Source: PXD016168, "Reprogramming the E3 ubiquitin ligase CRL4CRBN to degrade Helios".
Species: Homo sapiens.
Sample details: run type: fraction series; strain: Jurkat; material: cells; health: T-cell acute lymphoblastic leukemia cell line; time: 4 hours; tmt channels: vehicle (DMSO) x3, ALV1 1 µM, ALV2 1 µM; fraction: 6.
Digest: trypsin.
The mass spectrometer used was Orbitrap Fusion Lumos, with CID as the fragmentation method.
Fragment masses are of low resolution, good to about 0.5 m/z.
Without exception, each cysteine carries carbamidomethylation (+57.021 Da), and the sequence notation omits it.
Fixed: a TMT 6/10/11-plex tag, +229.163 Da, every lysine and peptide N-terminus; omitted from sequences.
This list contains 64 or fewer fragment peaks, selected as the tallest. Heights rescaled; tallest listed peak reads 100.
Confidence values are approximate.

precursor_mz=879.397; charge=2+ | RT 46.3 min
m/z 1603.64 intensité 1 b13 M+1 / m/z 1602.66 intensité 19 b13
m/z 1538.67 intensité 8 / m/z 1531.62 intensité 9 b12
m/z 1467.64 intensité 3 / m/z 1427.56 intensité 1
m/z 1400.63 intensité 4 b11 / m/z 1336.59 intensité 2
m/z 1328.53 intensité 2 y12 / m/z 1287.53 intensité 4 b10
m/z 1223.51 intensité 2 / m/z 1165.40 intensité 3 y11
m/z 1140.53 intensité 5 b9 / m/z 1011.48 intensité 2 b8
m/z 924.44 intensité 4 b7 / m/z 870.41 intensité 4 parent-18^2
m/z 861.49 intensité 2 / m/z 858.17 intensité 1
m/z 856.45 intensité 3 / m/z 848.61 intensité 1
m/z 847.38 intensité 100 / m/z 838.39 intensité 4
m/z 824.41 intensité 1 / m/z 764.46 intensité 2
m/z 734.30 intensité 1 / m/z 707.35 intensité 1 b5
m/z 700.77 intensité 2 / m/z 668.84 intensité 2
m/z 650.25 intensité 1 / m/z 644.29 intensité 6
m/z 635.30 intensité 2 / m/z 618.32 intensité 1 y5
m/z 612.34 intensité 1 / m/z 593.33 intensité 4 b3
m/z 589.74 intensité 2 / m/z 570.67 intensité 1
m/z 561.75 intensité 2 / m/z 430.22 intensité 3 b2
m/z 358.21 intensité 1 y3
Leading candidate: TVYGGGCSEM(ox)LMAH
Reliability: very high, 99%
Chemical formula: C70[13C]4H117N18[15N]O24S3
Theoretical neutral mass: 1756.7786 Da
Matched intensity: 31%
Backbone bonds with an ion: 10 of 13
Peptide ends: one end was not made by the enzyme
Order taken from the database: T1-V2, G6-C7